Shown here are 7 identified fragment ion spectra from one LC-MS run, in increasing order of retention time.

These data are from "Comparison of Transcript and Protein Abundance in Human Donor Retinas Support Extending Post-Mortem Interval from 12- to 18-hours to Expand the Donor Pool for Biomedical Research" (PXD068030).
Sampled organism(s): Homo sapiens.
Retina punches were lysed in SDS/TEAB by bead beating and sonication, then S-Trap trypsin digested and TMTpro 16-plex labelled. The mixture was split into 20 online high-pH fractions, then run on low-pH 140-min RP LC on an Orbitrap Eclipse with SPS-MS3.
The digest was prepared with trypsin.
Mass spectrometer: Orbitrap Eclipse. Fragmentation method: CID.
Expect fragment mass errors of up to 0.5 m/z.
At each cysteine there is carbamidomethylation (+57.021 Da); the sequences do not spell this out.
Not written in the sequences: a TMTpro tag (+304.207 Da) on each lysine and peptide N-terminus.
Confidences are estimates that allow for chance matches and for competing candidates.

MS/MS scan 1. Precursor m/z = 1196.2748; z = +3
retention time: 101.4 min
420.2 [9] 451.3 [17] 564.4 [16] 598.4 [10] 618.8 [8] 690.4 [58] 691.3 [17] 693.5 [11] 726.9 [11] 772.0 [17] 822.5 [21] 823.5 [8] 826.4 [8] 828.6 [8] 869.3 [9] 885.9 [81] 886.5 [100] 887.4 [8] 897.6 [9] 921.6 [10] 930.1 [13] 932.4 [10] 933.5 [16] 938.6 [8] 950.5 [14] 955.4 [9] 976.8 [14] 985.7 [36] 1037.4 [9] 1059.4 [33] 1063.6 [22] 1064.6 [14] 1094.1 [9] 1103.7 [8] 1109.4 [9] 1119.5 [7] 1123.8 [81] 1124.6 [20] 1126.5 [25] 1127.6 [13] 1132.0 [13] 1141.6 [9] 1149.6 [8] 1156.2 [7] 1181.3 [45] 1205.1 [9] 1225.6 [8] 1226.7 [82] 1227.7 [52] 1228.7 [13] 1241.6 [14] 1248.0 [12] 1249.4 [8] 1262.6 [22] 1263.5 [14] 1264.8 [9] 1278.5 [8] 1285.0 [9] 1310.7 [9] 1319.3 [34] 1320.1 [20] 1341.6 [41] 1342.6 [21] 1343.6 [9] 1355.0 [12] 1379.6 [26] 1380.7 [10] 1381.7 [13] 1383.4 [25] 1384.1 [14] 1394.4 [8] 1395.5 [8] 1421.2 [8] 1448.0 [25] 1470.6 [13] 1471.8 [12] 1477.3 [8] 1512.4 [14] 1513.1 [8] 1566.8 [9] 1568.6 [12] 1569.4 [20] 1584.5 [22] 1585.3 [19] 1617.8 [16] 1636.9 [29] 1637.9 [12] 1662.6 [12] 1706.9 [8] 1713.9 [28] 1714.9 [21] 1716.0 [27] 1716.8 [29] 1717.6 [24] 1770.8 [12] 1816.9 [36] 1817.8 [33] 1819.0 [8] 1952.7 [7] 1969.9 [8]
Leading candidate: DESYRPIVDYIDAQFEN[+0.9840]YLQEELK
Reliability: 0.99
Mods: deamidation on N17
Chemical formula: C150[13C]14H246N32[15N]4O53
Precursor error: +0.4 ppm
Species: Homo sapiens
Order not fixed by the main ion series: E2-R5, P6-V8
Fragment ions: y7 (1226.7) | b12^2+ (885.9) | b16^2+ (1123.8) | b9^2+ (690.4) | y7 M+1 (1227.7) | b17^2+ (1181.3) | y8 (1341.6) | y12 (1816.9) | b14^2+ (985.7) | b19^2+ (1319.3) | y12 M+1 (1817.8) | b15^2+ (1059.4) | b9 (1379.6) | b20^2+ (1383.4) | b21^2+ (1448.0) | b18^2+ (1262.6) | y6 (1063.6) | y23^2+ (1584.5) | y4 (822.5) | y8 M+1 (1342.6) | y1 (451.3) | b10^2+ (772.0) | y2 (564.4) | y10 (1617.8) | y6 M+1 (1064.6) | y5 (950.5) | b22^2+ (1512.4) | y9 (1470.6) | y9 M+1 (1471.8) | b12 (1770.8) | b23^2+ (1568.6) | y3 (693.5) | b9 M+1 (1380.7) | b13^2+ (921.6) | b8 (1264.8) | b1 (420.2) | b5 (955.4) | y4 M+1 (823.5) | b14 (1969.9) | b11^2+ (828.6)

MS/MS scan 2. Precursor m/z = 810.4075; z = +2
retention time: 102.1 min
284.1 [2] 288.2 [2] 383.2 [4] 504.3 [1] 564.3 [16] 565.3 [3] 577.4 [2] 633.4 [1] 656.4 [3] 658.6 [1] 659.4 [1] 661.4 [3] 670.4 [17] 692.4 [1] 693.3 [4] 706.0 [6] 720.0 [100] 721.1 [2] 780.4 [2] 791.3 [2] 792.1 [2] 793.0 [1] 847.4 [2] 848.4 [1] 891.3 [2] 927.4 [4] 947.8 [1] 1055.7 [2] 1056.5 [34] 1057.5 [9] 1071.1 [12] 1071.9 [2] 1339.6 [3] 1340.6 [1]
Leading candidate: QAEFFEPWVY
Reliability: 0.99
Mods: only the fixed ones
Chemical formula: C74[13C]7H107N13[15N]2O20
Precursor error: +0.7 ppm
Species: Homo sapiens
Order not fixed by the main ion series: Q1-A2, P7-W8, V9-Y10
Fragment ions: b6 (1056.5) | y4 (564.3) | b6 M+1 (1057.5) | b5 (927.4) | y5 (693.3) | y4 M+1 (565.3) | b8 (1339.6) | b4 (780.4) | b2 (504.3) | b8 M+1 (1340.6) | b3 (633.4)

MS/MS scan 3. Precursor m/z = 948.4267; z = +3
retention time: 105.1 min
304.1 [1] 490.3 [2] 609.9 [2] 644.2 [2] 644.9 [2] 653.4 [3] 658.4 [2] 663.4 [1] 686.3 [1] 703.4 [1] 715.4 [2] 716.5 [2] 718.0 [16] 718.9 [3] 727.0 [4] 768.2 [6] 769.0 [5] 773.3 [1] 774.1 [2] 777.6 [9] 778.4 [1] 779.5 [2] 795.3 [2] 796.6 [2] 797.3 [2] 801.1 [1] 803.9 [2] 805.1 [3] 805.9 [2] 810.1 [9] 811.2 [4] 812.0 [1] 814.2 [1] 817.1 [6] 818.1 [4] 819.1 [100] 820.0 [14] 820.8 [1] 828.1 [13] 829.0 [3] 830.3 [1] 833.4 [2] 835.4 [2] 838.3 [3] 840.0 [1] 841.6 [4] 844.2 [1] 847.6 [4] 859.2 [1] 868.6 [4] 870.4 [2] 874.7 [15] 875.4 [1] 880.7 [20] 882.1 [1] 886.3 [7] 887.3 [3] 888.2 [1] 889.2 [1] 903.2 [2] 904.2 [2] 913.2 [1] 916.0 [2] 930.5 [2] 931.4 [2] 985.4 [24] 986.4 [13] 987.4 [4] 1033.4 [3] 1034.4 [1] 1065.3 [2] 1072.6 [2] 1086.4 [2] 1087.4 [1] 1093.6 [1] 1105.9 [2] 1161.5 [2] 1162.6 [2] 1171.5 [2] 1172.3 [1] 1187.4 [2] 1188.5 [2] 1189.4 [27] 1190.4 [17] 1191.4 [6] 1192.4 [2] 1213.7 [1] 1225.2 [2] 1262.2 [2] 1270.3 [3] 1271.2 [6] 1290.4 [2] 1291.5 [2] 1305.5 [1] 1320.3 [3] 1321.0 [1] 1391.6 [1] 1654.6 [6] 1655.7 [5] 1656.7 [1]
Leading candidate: DYWTYQGSFTTPPCEECIVW
Reliability: 0.90
Mods: only the fixed ones
Chemical formula: C124[13C]7H180N26[15N]2O39S2
Precursor error: +0.1 ppm
Species: Homo sapiens
Order not fixed by the main ion series: D1-Y5, Q6-T10, P12-V19
Fragment ions: b11-18^2+ (819.1) | y9 (1189.4) | y9 M+1 (1190.4) | b11^2+ (828.1) | b10^2+ (777.6) | b10-18^2+ (768.2) | b11 (1654.6) | y6-18 (817.1) | b11 M+1 (1655.7) | y6-18 M+1 (818.1) | b19^2+ (1320.3) | b5 (1033.4) | b5 M+1 (1034.4)

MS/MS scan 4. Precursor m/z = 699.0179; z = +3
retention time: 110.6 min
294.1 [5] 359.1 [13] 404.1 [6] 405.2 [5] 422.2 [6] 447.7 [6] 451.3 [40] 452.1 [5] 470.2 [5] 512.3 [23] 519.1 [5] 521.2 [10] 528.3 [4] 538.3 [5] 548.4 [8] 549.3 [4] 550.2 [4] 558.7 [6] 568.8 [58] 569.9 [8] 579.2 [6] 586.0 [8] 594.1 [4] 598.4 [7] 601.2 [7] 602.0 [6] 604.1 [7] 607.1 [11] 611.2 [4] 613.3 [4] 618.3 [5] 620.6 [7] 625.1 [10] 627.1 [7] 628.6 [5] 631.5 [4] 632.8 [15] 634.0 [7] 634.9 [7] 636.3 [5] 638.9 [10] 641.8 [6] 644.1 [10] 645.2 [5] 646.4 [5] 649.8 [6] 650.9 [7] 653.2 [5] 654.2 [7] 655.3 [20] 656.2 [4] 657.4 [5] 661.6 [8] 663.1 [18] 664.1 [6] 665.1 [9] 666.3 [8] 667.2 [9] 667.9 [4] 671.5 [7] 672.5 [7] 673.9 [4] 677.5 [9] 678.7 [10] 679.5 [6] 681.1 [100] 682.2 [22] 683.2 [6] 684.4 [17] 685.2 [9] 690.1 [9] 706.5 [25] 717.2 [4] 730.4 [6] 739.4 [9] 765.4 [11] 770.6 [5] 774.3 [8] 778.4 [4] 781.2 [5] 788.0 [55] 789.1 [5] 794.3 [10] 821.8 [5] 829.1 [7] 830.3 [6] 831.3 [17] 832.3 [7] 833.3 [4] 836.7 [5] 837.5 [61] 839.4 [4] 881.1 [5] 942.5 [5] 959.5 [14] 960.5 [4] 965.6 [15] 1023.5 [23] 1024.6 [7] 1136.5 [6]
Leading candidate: MVTEEEIQFYVQQF
Reliability: 0.90
Mods: only the fixed ones
Chemical formula: C90[13C]7H144N18[15N]2O29S
Precursor error: +0.7 ppm
Species: Homo sapiens
Order not fixed by the main ion series: M1-T3
Fragment ions: b11^2+ (837.5) | b7^2+ (568.8) | b10^2+ (788.0) | b9^2+ (706.5) | b6 (1023.5) | b6^2+ (512.3) | y5 (684.4) | y6 (831.3) | b8^2+ (632.8) | b13^2+ (965.6) | y7 (959.5) | b4 (765.4) | y4 (521.2) | y5-17 (667.2) | b6 M+1 (1024.6) | y6 M+1 (832.3) | y3 (422.2) | y3-18 (404.1) | b7 (1136.5) | y2 (294.1) | b3 (636.3) | b3-18 (618.3) | y7 M+1 (960.5)

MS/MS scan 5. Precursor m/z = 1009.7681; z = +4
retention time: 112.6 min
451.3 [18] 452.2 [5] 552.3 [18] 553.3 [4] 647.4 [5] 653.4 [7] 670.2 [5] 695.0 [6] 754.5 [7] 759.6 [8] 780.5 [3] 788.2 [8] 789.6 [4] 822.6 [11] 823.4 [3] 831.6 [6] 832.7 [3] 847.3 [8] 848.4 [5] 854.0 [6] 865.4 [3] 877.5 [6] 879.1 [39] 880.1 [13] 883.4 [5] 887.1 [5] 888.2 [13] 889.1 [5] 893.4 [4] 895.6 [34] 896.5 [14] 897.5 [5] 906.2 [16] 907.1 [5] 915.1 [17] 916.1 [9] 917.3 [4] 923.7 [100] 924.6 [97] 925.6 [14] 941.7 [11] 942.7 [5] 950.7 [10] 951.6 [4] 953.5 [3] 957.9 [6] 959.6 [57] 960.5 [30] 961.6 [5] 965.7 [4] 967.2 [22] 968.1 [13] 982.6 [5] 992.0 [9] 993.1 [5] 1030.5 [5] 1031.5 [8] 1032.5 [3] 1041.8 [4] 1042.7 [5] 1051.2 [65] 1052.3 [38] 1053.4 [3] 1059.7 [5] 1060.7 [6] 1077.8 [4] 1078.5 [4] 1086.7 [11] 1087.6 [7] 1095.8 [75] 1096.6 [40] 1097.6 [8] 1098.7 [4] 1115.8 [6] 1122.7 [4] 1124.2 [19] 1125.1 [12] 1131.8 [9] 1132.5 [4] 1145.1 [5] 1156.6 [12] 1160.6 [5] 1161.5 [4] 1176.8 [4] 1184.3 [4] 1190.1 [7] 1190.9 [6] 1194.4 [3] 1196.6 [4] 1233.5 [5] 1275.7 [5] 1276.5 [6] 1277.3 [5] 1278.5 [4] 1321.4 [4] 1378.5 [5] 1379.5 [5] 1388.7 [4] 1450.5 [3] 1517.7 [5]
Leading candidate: ENVSILAEDLEGSLASSVAGPN[+0.9840]SESMIFETTTK
Reliability: 0.85
Mods: deamidation on N22
Chemical formula: C161[13C]14H285N37[15N]4O64S
Precursor error: +1.3 ppm
Species: Homo sapiens
Order not fixed by the main ion series: E1-V3, S4-I5, L6-A7, G12-L14, A15-S16, S17-V18, A19-G20, P21-I27
Fragment ions: b15^2+ or y14^2+ (923.7) | b19^2+ or y18^2+ (1095.8) | b18-18^2+ (1051.2) | y15^2+ (959.6) | y13^2+ (895.6) | b16^2+ (967.2) | b20^2+ (1124.2) | y2 (552.3) | y1 (451.3) | b14^2+ (888.2) | b19-18^2+ (1086.7) | y19^2+ (1131.8) | b5 (847.3) | b7 (1031.5) | y3 (653.4) | y4 (754.5) | y5 (883.4) | b9 (1275.7) | b8 (1160.6) | b3 (647.4) | y6 (1030.5) | b11 (1517.7) | y1 M+1 (452.2) | b5 M+1 (848.4) | y2 M+1 (553.3) | b8 M+1 (1161.5) | b10 (1388.7) | b7 M+1 (1032.5)

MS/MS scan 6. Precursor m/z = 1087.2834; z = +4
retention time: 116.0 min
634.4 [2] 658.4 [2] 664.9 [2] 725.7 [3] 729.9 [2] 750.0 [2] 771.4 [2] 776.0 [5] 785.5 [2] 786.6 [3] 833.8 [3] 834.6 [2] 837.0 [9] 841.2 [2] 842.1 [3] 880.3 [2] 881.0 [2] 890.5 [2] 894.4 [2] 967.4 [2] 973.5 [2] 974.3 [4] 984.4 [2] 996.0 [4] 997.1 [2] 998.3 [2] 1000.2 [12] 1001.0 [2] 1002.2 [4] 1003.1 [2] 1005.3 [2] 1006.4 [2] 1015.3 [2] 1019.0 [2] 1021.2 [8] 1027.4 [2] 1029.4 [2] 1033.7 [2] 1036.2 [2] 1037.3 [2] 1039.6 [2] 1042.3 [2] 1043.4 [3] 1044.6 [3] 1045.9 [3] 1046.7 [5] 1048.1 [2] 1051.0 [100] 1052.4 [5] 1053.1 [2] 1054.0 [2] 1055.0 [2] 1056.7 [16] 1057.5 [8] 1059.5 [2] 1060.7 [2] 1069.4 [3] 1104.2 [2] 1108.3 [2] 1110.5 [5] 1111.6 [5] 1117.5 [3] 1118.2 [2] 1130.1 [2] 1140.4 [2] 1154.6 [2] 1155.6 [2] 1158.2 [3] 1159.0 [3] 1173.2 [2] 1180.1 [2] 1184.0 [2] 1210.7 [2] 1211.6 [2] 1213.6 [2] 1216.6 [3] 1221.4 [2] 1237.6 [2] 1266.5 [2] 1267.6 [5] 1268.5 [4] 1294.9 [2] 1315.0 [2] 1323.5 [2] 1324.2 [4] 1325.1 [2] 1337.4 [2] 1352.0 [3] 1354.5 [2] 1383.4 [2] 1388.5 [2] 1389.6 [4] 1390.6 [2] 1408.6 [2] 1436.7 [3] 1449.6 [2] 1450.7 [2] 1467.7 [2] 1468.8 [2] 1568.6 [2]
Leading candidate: LYDEESLLSLTMSQDGFPNEDGEQMTPELLLLQER isolated at M+1
Reliability: 0.85
Mods: only the fixed ones
Chemical formula: C182[13C]7H299N43[15N]2O67S2
Species: Homo sapiens
Order not fixed by the main ion series: L1-L8, S9-L10, T11-G16, P18-M25, P27-R35
Fragment ions: y18^2+ (1056.7) | y9 (1110.5) | b8 (1267.6) | b8 M+1 (1268.5) | b10 (1467.7) | y10 (1211.6) | y19^2+ (1130.1) | b10 M+1 (1468.8)

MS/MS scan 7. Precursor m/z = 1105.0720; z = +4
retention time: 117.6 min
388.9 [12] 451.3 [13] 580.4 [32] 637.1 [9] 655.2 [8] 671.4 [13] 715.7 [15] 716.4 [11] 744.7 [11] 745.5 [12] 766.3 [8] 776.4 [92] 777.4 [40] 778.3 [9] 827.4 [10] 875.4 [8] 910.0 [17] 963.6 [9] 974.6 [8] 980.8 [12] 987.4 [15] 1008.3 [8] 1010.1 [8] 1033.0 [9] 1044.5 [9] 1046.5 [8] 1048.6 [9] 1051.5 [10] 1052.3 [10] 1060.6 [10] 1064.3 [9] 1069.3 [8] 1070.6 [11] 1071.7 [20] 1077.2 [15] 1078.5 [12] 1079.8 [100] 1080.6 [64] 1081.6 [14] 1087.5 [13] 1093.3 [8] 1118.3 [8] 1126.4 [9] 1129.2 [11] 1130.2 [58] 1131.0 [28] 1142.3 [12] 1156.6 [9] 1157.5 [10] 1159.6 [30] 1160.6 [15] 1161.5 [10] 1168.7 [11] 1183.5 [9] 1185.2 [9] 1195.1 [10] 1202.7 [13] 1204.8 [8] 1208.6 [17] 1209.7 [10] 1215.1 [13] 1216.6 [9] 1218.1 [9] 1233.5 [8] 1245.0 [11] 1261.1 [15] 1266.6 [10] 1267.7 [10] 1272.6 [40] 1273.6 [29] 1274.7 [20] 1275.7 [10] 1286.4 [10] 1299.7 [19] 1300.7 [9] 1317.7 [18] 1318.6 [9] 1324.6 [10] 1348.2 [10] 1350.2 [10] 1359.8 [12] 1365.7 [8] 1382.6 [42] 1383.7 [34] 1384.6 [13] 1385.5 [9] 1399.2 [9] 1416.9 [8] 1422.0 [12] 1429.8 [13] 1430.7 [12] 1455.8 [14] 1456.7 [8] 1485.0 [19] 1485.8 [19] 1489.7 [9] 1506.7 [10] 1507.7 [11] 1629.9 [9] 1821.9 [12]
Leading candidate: ELQQENIISFFEDN[+0.9840]FVPEISVTTPSQNEVPEVK isolated at M+1
Reliability: 0.90
Mods: deamidation on N14
Chemical formula: C186[13C]14H309N41[15N]4O66
Species: Homo sapiens
Order not fixed by the main ion series: E1-N6, D13-N14, P17-I19, S20-E28, P30-V32
Fragment ions: y17^2+ (1079.8) | y4 (776.4) | b16^2+ (1130.2) | y22^2+ (1382.6) | y4 M+1 (777.4) | b8 (1272.6) | b7^2+ (580.4) | b7 (1159.6) | b8 M+1 (1273.6) | b19^2+ (1299.7) | y21^2+ (1317.7) | y14^2+ (910.0) | b7 M+1 (1160.6) | y23^2+ (1455.8) | y19^2+ (1202.7) | y1 (451.3) | y4^2+ (388.9) | b9 (1359.8) | y18^2+ (1129.2) | b10 (1506.7) | b10-17 (1489.7) | y5 (875.4) | b6 (1046.5)